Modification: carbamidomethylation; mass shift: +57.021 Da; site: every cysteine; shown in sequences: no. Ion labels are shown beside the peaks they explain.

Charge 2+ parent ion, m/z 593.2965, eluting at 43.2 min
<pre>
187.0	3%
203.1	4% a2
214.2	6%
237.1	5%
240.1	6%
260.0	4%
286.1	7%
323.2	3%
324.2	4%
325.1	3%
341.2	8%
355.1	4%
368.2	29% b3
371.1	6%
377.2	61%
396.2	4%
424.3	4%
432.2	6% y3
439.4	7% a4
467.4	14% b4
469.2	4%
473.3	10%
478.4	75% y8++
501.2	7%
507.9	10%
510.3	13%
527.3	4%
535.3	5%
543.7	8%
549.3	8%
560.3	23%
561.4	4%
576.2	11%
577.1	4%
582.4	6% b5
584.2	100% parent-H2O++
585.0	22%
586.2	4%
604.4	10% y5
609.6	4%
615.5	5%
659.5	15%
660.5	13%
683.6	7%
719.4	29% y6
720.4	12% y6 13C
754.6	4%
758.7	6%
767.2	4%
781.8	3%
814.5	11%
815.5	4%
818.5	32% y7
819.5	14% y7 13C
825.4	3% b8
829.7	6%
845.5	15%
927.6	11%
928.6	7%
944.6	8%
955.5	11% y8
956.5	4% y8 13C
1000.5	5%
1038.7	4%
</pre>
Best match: VMHVDTAAWR
Chance of being right: 99%
Runners-up: nothing close
Modified residues: none
Monoisotopic mass: 1184.5761 Da
Precursor error: +2.0 ppm
Share of listed intensity explained: 47%
Bonds covered: 6 of 9
Observed mass: 1184.578 Da

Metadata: The biological source of the sample is Cutibacterium granulosum DSM 20700. Enzymatic digestion was performed using trypsin. Fragment spectra were generated by CID and measured on Orbitrap Fusion Lumos. Fragment masses are of low resolution, good to about 0.5 m/z.